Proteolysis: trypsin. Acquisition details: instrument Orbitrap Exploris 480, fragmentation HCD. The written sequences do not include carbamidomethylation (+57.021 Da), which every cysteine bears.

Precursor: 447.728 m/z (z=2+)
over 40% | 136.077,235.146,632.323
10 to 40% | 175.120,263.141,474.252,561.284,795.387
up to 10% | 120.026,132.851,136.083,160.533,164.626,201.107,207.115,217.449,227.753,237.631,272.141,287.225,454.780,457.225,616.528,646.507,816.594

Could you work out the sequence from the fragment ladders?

The precursor has m/z 447.728 and charge 2+, which gives a neutral mass of 893.441 Da.

From a start of water plus a proton (19.018), the y ions read from the C-terminal end:
y1 175.120: +156.102 = R
y 474.252: +299.132 = a gap of unknown composition
y 561.284: +87.032 = S
y 632.323: +71.039 = A
y 795.387: +163.064 = Y
Difference between MH+ and the last y ion: 99.06 = V

These singly charged ions give only part of the sequence: VYAS(299.132 Da)R.

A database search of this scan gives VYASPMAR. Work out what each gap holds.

299.132 = PMA (calculated 299.130)
Total: 893.443 Da calculated, 893.441 Da from the precursor.

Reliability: 0.99
Explained peaks: y1 (175.120) | y4 (474.252) | y4^2+ (237.631) | y5 (561.284) | y6 (632.323) | y7 (795.387) | b2 (263.141) | y4-NH3 (457.225) | y5-H2O^2+ (272.141) | a2 (235.146) | imm Y (136.077)